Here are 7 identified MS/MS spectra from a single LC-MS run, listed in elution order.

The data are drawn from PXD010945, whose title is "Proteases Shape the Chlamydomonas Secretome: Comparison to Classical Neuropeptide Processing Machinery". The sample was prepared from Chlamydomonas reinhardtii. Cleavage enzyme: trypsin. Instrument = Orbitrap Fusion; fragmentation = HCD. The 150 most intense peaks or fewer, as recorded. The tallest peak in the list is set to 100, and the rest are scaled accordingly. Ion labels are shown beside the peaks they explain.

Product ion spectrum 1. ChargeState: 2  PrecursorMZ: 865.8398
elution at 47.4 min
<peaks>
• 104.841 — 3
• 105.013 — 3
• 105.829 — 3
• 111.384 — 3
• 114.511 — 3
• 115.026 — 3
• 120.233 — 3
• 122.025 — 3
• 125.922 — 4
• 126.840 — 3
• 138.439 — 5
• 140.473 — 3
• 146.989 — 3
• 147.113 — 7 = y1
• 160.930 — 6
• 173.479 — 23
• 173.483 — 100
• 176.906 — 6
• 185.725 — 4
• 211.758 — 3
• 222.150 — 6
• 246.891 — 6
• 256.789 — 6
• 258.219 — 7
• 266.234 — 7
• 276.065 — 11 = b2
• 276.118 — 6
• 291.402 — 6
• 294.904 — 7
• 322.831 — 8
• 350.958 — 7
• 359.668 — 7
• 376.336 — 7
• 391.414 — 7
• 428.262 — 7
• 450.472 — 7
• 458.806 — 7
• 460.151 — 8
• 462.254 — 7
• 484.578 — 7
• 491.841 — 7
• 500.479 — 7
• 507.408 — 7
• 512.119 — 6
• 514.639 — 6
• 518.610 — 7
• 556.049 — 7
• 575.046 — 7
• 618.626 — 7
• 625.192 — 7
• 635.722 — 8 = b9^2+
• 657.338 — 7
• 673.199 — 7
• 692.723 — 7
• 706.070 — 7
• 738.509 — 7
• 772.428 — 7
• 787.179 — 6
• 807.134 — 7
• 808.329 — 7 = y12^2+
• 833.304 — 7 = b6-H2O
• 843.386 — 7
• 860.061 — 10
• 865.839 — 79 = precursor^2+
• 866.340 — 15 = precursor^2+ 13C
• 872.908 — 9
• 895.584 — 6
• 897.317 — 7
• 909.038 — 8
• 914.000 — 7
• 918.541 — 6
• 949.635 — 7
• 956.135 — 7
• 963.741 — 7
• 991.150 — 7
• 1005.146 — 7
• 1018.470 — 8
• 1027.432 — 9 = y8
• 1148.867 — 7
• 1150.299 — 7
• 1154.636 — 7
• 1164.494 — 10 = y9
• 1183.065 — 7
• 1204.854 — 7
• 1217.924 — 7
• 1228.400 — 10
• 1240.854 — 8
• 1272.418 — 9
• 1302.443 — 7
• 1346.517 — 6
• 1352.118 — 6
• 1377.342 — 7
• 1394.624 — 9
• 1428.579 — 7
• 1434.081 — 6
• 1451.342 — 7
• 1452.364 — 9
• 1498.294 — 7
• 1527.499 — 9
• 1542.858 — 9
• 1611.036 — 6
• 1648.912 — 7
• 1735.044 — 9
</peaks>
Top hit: DC[Carbamidomethyl]YQHFC[Carbamidomethyl]C[Carbamidomethyl]VENAK
Estimated confidence: high, 90%
Monoisotopic mass: 1729.6647 Da

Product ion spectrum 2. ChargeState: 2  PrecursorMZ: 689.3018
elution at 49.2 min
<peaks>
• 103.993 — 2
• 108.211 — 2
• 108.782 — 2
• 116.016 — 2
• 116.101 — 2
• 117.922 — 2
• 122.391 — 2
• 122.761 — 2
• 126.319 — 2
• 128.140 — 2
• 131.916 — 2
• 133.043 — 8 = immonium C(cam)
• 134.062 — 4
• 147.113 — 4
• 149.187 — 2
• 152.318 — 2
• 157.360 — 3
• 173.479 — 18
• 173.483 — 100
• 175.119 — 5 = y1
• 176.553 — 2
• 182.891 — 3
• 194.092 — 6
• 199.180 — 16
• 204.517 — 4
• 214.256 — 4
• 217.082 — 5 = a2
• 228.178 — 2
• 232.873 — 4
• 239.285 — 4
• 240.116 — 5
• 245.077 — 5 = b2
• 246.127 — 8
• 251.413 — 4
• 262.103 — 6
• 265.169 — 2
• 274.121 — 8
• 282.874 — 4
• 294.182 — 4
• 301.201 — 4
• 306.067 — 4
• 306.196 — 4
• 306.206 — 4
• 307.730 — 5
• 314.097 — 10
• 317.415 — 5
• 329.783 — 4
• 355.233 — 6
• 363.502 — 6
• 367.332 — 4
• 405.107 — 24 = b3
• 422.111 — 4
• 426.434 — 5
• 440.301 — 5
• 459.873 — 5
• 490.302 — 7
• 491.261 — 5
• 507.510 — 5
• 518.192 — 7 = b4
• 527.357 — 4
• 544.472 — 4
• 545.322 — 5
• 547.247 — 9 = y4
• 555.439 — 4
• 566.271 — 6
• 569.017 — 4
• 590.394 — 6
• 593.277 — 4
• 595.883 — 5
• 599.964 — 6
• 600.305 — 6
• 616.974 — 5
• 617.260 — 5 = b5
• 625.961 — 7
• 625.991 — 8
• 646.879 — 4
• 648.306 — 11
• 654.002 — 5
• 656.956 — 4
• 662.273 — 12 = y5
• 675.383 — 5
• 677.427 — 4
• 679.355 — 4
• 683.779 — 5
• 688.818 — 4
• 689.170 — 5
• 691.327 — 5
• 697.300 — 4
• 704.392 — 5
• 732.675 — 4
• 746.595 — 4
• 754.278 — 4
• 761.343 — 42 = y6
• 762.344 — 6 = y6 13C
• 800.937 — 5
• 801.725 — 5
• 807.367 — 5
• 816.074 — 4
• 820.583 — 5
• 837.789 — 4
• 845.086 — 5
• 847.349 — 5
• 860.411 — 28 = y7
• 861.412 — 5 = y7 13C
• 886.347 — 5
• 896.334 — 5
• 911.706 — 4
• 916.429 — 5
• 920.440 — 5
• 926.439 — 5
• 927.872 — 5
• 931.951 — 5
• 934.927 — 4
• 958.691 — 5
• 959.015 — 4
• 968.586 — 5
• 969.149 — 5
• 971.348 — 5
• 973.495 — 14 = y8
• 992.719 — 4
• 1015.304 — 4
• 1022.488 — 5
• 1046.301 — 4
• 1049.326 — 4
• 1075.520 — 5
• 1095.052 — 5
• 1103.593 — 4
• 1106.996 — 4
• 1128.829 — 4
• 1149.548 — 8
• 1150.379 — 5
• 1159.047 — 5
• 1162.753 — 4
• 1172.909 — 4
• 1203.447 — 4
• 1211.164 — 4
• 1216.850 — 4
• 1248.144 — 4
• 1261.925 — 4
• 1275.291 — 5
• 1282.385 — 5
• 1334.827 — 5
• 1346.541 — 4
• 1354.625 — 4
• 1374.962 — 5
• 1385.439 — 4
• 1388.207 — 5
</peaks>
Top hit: DEC[Carbamidomethyl]LVVDEQDR
Estimated confidence: very high, 99%
Monoisotopic mass: 1376.5878 Da

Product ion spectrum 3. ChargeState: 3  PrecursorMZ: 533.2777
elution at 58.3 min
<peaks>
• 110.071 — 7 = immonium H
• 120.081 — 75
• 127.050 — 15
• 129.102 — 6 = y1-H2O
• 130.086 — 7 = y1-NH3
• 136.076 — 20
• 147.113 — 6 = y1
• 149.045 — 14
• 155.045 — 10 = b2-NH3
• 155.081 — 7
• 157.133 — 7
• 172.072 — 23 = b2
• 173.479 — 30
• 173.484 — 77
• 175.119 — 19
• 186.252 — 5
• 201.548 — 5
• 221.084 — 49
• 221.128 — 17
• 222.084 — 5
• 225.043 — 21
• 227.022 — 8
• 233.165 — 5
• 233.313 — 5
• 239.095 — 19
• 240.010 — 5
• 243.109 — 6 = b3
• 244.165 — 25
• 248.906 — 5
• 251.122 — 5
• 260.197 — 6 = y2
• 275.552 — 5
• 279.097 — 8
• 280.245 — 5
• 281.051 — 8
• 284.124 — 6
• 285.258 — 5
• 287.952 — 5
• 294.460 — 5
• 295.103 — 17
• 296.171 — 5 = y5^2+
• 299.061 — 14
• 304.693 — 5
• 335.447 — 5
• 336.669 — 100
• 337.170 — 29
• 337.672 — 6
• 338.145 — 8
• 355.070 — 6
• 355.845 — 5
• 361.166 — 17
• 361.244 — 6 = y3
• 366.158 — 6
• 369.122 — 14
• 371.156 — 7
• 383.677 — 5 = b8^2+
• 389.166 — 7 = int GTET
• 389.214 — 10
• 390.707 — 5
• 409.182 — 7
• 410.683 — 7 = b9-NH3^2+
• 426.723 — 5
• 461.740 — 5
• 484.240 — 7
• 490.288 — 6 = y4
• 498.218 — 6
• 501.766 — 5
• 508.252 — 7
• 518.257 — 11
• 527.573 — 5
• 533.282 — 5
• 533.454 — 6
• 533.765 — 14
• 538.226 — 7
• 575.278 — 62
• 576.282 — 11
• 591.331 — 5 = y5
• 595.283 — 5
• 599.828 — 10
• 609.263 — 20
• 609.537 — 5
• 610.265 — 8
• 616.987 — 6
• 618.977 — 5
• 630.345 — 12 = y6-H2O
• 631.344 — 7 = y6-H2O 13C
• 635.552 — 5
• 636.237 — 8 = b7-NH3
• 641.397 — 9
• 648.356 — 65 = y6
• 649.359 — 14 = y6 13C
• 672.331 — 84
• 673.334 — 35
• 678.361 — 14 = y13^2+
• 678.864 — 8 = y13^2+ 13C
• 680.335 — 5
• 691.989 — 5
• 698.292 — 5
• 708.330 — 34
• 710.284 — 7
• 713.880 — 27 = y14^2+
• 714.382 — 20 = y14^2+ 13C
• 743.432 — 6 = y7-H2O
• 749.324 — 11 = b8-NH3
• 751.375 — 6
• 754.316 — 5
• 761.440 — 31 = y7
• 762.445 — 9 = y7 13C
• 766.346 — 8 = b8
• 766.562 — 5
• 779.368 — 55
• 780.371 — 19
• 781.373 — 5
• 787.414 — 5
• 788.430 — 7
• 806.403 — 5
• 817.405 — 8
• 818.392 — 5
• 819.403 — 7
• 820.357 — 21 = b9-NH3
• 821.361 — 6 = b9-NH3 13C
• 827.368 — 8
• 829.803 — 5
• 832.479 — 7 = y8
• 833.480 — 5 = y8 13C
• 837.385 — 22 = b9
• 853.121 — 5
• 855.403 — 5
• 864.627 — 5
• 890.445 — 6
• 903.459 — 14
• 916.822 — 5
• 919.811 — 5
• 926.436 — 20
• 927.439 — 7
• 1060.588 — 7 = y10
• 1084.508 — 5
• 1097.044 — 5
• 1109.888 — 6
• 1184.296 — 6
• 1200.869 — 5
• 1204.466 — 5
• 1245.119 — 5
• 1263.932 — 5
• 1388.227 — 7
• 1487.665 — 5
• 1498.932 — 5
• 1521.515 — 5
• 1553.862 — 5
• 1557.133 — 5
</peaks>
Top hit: GNAGTHDLALGTETIK
Estimated confidence: very high, 99%
Monoisotopic mass: 1596.8107 Da
Source protein: Uncharacterized protein (CHLRE_12g542300v5, A0A2K3D6U6)
Likely interfering peptide: AEAHEAVAFPGEVDR, 3+, precursor 533.26. Ions: y1 at 175.119 | y3 at 389.214 | b4 at 409.182 | y4 at 518.257 | b5 at 538.226 | y5 at 575.278 | b6 at 609.263 | y6 at 672.331 | b7 at 708.330 | b8 at 779.368 | y7 at 819.403 | b9 at 926.436

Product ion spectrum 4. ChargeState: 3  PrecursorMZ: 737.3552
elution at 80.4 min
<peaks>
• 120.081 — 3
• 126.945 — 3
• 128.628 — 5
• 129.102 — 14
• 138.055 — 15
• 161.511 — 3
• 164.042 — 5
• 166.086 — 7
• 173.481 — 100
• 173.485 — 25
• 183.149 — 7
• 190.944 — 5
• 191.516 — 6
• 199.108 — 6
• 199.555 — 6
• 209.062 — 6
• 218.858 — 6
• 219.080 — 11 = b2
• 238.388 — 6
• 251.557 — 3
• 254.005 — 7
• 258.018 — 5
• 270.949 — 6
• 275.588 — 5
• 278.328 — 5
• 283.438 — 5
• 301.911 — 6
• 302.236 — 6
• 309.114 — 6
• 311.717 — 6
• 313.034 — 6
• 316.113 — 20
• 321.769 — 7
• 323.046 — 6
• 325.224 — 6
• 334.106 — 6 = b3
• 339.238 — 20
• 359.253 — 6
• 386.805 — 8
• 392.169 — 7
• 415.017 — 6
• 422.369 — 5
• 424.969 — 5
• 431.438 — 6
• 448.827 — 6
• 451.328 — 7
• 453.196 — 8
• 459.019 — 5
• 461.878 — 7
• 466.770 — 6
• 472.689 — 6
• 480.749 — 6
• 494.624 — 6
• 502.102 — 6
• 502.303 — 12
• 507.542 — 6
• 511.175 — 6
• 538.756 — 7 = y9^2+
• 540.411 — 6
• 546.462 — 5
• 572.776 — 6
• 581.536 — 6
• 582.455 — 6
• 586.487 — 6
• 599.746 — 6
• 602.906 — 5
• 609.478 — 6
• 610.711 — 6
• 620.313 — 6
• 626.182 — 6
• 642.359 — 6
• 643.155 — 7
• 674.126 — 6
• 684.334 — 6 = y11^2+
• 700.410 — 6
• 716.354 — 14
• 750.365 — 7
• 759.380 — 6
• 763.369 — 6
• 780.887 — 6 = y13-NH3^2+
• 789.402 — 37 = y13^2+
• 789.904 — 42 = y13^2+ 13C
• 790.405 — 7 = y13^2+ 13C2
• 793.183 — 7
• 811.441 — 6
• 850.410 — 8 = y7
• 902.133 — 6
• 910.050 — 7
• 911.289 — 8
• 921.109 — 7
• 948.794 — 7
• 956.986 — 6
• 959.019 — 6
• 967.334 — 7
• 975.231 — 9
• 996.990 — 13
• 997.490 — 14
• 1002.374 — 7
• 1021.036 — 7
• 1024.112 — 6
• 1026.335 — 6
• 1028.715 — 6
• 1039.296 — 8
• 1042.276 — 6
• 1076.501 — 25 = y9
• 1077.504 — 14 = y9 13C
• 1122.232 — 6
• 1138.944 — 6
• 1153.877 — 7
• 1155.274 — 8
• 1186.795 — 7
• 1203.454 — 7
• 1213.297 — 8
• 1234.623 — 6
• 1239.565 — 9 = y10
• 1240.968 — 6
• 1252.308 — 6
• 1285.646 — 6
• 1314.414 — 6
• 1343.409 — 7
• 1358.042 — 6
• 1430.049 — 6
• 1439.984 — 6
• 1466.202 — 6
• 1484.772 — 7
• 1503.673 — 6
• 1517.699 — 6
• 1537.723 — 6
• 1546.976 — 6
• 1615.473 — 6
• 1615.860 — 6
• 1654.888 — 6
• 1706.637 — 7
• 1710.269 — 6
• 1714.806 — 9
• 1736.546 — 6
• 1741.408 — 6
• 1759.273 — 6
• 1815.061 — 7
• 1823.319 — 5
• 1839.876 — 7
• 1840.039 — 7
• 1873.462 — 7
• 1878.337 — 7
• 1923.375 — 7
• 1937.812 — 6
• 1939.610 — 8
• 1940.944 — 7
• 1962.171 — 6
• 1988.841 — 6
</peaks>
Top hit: AM[Oxidation]DEAVPLKYPETLNESMR
Estimated confidence: high, 90%
Monoisotopic mass: 2209.0395 Da
Source protein: Uncharacterized protein (CHLRE_12g484200v5, A8JHU6)

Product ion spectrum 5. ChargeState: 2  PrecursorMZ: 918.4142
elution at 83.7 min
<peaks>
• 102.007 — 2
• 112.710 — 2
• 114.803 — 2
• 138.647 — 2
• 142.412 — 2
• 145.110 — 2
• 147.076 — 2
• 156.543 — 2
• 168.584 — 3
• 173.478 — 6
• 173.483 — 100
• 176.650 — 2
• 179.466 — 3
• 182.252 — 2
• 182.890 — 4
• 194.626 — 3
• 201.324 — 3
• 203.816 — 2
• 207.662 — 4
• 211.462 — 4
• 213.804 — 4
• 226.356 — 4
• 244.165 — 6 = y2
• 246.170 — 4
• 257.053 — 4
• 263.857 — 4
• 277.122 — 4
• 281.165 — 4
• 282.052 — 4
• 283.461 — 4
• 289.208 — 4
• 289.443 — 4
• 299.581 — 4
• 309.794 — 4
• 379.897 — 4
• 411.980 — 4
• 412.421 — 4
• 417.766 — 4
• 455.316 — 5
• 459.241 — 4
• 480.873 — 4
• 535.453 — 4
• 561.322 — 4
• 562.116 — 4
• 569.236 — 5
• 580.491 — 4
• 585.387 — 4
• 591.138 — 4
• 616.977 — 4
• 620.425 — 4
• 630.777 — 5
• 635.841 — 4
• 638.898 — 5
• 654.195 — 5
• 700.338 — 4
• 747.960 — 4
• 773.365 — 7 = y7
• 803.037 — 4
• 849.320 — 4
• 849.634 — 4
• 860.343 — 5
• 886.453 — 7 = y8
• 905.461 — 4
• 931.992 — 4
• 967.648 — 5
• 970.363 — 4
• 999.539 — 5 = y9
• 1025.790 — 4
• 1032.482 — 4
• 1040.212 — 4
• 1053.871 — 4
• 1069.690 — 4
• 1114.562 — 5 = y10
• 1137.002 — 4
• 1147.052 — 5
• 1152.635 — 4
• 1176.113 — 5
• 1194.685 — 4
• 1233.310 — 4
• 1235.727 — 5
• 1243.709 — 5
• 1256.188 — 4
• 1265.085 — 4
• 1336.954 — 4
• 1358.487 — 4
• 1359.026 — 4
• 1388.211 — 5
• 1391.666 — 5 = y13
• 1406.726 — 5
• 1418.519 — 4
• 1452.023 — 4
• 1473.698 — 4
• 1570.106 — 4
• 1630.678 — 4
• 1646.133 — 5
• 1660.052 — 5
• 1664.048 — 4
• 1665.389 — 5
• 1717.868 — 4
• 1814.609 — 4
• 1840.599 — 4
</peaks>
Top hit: EEDAGGYDLLDEGEVPK
Estimated confidence: high, 90%
Monoisotopic mass: 1834.8109 Da

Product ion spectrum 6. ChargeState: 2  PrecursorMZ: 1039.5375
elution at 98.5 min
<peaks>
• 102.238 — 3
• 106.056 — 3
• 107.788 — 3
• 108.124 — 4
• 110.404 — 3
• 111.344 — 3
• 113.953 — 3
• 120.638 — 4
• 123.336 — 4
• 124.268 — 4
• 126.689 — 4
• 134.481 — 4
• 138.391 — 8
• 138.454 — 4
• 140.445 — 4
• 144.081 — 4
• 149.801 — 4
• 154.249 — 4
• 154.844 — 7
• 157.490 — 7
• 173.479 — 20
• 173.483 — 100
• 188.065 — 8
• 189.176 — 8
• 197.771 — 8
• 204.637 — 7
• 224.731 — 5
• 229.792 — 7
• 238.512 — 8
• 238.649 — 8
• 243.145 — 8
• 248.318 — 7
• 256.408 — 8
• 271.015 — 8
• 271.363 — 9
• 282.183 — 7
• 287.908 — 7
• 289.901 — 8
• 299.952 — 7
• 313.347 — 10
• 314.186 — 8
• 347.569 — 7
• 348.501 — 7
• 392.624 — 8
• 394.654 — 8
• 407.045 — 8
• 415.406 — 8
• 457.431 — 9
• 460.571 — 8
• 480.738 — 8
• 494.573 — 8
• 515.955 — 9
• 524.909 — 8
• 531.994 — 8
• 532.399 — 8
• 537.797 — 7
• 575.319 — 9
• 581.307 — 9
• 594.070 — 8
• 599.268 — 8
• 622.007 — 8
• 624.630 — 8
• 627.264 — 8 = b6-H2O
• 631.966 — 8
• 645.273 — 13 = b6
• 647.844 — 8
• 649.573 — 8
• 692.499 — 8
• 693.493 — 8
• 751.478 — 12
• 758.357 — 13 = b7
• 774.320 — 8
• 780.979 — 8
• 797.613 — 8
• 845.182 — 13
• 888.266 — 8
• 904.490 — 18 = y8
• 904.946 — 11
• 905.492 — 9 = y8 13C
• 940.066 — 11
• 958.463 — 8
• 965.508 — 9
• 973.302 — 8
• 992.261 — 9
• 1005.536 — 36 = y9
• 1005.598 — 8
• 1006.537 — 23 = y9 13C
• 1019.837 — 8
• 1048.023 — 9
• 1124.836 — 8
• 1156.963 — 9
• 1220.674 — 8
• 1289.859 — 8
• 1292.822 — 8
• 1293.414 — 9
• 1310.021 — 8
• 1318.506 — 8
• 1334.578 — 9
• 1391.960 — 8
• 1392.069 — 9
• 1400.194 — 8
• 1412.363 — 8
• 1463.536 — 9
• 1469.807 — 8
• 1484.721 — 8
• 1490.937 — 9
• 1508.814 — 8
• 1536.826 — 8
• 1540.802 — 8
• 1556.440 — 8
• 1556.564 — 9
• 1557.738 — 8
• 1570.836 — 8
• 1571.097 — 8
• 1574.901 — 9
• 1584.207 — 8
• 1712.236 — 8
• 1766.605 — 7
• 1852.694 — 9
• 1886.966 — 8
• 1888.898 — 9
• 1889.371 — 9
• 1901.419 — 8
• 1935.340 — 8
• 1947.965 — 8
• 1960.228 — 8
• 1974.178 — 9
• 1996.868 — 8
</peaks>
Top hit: ALSEEDITTITPTQGFNIK
Estimated confidence: high, 90%
Monoisotopic mass: 2077.0579 Da
Source protein: ADP-ribosylation factor-like protein 3 (ARL3, A8ISN6)

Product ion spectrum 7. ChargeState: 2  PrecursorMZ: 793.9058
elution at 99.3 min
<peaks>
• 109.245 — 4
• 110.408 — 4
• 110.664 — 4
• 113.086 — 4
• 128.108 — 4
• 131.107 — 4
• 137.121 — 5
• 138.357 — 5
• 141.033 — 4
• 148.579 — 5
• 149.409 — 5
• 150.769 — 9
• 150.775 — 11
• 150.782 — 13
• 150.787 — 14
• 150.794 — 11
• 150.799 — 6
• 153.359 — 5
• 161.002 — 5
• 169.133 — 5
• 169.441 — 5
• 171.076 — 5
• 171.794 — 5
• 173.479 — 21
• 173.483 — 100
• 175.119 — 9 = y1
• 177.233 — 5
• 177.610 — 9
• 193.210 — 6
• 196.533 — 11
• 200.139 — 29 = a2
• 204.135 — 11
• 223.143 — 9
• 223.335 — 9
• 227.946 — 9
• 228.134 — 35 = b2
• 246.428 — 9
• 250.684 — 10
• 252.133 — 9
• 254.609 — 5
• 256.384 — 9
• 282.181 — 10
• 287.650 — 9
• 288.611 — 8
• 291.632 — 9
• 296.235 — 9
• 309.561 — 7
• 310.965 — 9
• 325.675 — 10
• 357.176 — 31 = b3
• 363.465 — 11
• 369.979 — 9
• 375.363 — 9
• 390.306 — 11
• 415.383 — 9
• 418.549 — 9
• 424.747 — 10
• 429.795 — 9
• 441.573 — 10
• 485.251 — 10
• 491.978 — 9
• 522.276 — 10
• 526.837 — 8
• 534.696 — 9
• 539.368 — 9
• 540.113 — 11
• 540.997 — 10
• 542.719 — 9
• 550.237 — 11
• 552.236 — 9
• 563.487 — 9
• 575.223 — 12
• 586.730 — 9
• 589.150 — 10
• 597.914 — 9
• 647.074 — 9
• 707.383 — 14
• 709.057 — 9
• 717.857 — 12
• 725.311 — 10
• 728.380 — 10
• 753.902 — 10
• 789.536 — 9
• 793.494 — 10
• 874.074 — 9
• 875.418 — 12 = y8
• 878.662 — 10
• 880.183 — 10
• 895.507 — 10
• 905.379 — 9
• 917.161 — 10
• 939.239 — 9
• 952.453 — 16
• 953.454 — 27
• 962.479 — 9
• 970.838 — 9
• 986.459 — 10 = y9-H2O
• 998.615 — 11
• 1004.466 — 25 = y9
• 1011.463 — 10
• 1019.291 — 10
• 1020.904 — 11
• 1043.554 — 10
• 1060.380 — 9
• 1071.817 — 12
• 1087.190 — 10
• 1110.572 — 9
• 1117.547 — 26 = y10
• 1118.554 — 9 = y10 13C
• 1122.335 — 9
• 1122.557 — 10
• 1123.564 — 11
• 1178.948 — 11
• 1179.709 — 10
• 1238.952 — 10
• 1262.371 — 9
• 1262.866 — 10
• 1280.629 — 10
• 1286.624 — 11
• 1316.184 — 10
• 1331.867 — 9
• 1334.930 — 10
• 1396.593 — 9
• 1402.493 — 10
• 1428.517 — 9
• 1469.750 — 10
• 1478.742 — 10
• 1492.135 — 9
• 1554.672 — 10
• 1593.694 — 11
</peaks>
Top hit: NLEILENTEDALGR
Estimated confidence: high, 90%
Monoisotopic mass: 1585.7948 Da
Source protein: Agmatine deiminase (CHLRE_01g009350v5, A0A2K3E5A5)